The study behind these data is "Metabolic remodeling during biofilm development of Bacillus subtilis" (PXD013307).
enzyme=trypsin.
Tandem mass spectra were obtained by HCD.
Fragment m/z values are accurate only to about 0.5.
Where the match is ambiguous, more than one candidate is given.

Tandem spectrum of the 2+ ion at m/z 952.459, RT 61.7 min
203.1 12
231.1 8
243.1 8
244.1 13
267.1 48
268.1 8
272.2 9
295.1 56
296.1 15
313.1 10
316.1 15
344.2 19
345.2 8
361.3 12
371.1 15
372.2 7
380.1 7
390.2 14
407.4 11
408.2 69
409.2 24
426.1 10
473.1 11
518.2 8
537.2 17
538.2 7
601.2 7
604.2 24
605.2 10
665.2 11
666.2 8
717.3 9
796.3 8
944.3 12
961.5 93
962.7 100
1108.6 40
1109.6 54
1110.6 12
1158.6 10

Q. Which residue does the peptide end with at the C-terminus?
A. The residue is arginine (R).

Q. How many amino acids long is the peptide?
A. The peptide is 15 residues long.

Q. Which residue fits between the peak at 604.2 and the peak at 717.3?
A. For a gap of 113.1, the match is leucine or isoleucine (L/I), with residue mass 113.1.

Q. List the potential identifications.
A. M[+15.9949]FIEQMFPFINESVR (prob. 99%)

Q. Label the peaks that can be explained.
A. [(267.1, "a2"), (295.1, "b2"), (344.2, "y3-NH3"), (361.3, "y3"), (380.1, "a3"), (390.2, "b3-H2O"), (408.2, "b3"), (409.2, "b3 isotope"), (473.1, "y4-NH3"), (537.2, "b4"), (538.2, "b4 isotope"), (604.2, "y5"), (605.2, "y5 isotope"), (665.2, "b5"), (717.3, "y6"), (796.3, "b6"), (961.5, "y8"), (1108.6, "y9")]

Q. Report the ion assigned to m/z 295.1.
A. The identity of the m/z 295.1 peak is b2: the first 2 residues (MF), charge 1+.

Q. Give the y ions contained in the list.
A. y3, y5, y6, y8 and y9.

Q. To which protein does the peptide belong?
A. Antilisterial bacteriocin subtilosin biosynthesis protein AlbA (albA, P71011), residues 1 to 15.